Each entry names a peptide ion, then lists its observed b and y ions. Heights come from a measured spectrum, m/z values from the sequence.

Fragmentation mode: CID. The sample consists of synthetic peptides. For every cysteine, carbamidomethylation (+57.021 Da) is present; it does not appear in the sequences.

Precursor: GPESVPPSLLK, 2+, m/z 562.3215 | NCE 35
260.197 1 y(2)
279.186 1 y(5) 2+
284.124 2 b(3)
327.713 1 y(6) 2+
371.156 2 b(4)
373.281 1 y(3)
377.247 1 y(7) 2+
460.313 1 y(4)
470.225 26 b(5)
485.284 1 y(9) 2+
533.811 1 y(10) 2+
557.366 1 y(5)
567.277 1 b(6)
654.419 100 y(6)
664.330 1 b(7)
751.362 1 b(8)
753.487 5 y(7)
840.519 6 y(8)
864.446 1 b(9)
969.562 1 y(9)
977.530 1 b(10)

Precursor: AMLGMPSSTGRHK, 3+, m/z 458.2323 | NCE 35
147.113 1 y(1)
203.085 12 b(2)
220.640 1 y(3) 2+
249.151 1 y(4) 2+
284.172 1 y(2)
299.675 1 y(5) 2+
316.169 5 b(3)
343.191 1 y(6) 2+
373.190 2 b(4)
386.707 1 y(7) 2+
435.233 8 y(8) 2+
440.273 9 y(3)
497.294 1 y(4)
500.753 2 y(9) 2+
504.231 2 b(5)
529.264 25 y(10) 2+
545.263 2 b(11) 2+
585.806 100 y(11) 2+
598.342 1 y(5)
601.284 1 b(6)
613.792 2 b(12) 2+
651.326 3 y(12) 2+
685.374 1 y(6)
688.316 2 b(7)
772.406 1 y(7)
775.348 1 b(8)
933.417 1 b(10)
1000.499 1 y(9)

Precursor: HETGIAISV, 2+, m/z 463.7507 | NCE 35
205.118 48 y(2)
213.093 1 b(4) 2+
267.109 1 b(2)
305.153 1 b(6) 2+
318.202 7 y(3)
361.695 14 b(7) 2+
368.156 1 b(3)
389.239 10 y(4)
405.211 81 b(8) 2+
425.178 2 b(4)
502.324 1 y(5)
538.262 10 b(5)
559.345 1 y(6)
609.299 14 b(6)
660.393 1 y(7)
722.383 100 b(7)
789.435 1 y(8)
809.415 13 b(8)

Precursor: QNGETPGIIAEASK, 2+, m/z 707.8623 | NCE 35
234.145 1 y(2)
243.109 2 b(2)
300.130 1 b(3)
305.182 4 y(3)
366.219 1 y(7) 2+
429.173 4 b(4)
434.225 4 y(4)
443.256 3 y(9) 2+
493.779 6 y(10) 2+
505.262 14 y(5)
530.221 6 b(5)
558.301 1 y(11) 2+
586.812 1 y(12) 2+
618.346 26 y(6)
627.273 1 b(6)
643.833 2 y(13) 2+
684.295 1 b(7)
731.430 2 y(7)
788.451 4 y(8)
797.379 3 b(8)
885.504 100 y(9)
910.463 2 b(9)
981.500 1 b(10)
986.552 30 y(10)
1110.543 2 b(11)
1115.594 3 y(11)
1172.616 12 y(12)
1181.580 1 b(12)
1268.612 1 b(13)
1286.659 1 y(13)

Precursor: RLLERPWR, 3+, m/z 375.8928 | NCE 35
175.119 26 y(1)
181.103 1 y(2) 2+
192.142 1 b(3) 2+
229.629 21 y(3) 2+
270.192 14 b(2)
307.680 73 y(4) 2+
334.714 84 b(5) 2+
361.198 20 y(2)
372.201 1 y(5) 2+
383.240 27 b(6) 2+
383.277 27 b(3)
428.743 24 y(6) 2+
458.251 100 y(3)
476.280 41 b(7) 2+
485.285 61 y(7) 2+
512.319 44 b(4)
614.352 1 y(4)
668.420 1 b(5)
743.395 1 y(5)
765.473 1 b(6)
856.479 1 y(6)
969.563 1 y(7)

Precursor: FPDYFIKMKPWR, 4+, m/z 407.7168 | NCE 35
175.119 4 y(1)
181.103 1 y(2) 2+
229.629 13 y(3) 2+
239.800 1 y(5) 3+
245.128 21 b(2)
293.677 2 y(4) 2+
320.193 8 y(7) 3+
359.197 17 y(5) 2+
360.155 24 b(3)
361.198 12 y(2)
369.216 11 y(8) 3+
390.872 4 b(9) 3+
423.571 100 y(9) 3+
456.237 20 b(7) 2+
458.251 44 y(3)
479.786 47 y(7) 2+
485.249 3 b(11) 3+
521.757 1 b(8) 2+
523.219 9 b(4)
553.321 79 y(8) 2+
586.346 19 y(4)
634.331 1 b(10) 2+
634.852 100 y(9) 2+
670.287 9 b(5)
692.366 68 y(10) 2+
717.386 10 y(5)
727.370 1 b(11) 2+
783.371 2 b(6)
845.481 1 y(6)
911.466 1 b(7)
958.565 1 y(7)
1042.507 1 b(8)

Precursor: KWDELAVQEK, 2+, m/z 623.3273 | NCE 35
276.155 6 y(2)
287.663 1 y(5) 2+
315.182 6 b(2)
336.671 1 b(5) 2+
344.205 1 y(6) 2+
372.190 1 b(6) 2+
404.214 9 y(3)
408.727 1 y(7) 2+
421.724 1 b(7) 2+
430.208 14 b(3)
466.240 1 y(8) 2+
485.753 1 b(8) 2+
503.282 17 y(4)
559.251 8 b(4)
559.280 8 y(9) 2+
574.320 28 y(5)
672.335 9 b(5)
687.404 24 y(6)
743.372 13 b(6)
816.446 35 y(7)
842.441 22 b(7)
931.473 75 y(8)
970.499 12 b(8)
1099.542 15 b(9)
1117.552 100 y(9)

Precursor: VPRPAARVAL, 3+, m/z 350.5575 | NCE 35
132.102 1 y(1)
177.118 1 b(3) 2+
197.128 1 b(2)
203.139 1 y(2)
225.645 1 b(4) 2+
229.658 1 y(4) 2+
261.163 1 b(5) 2+
265.176 1 y(5) 2+
296.682 1 b(6) 2+
300.695 1 y(6) 2+
302.207 1 y(3)
349.221 1 y(7) 2+
353.230 1 b(3)
374.732 1 b(7) 2+
424.267 1 b(8) 2+
427.272 5 y(8) 2+
458.309 1 y(4)
459.785 6 b(9) 2+
475.798 100 y(9) 2+
521.319 1 b(5)
529.346 1 y(5)
592.357 1 b(6)
600.383 1 y(6)
697.436 1 y(7)